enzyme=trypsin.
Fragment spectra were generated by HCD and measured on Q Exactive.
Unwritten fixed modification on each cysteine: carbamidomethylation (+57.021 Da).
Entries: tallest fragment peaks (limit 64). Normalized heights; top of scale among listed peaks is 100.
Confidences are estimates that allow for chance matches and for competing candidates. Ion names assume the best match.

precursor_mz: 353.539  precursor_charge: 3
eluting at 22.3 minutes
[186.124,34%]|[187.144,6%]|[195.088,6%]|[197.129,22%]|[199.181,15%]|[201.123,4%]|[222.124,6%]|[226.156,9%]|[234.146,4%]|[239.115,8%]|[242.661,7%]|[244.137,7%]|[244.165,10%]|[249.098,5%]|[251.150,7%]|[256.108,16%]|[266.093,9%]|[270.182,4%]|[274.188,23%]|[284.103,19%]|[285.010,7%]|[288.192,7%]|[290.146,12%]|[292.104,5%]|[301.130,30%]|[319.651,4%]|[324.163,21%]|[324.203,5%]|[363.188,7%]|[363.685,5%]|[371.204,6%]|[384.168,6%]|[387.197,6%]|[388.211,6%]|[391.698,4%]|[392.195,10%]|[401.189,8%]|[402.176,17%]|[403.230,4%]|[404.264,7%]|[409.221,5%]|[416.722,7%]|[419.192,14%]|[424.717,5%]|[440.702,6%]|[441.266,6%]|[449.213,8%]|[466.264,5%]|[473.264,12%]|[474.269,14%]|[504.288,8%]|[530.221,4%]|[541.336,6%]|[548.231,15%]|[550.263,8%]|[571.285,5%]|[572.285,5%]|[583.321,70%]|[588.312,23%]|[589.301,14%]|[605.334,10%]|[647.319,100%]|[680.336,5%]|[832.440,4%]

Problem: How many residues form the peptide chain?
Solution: Its length is 9 residues.

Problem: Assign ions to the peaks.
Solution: 550.263: y4+, 647.319: y5+, 324.163: y5++, 388.211: y6++, 832.440: y7+, 416.722: y7++, 473.264: y8++, 387.197: y3-CH4SO+, 583.321: y5-CH4SO+, 441.266: y8-CH4SO++, 199.181: a2+

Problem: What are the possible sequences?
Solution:
#1 ILGKPVM(+15.99)ER (firm, 99%)

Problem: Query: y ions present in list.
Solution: y4, y5, y6, y7 and y8.

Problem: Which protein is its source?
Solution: Guanidinoacetate N-methyltransferase (GAMT, Q14353), residues 36 to 44.

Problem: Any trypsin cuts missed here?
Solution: It has none.

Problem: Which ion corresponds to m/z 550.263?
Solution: The peak at m/z 550.263 comes from y4+, that is, the last 4 residues (VMER), charge 1+.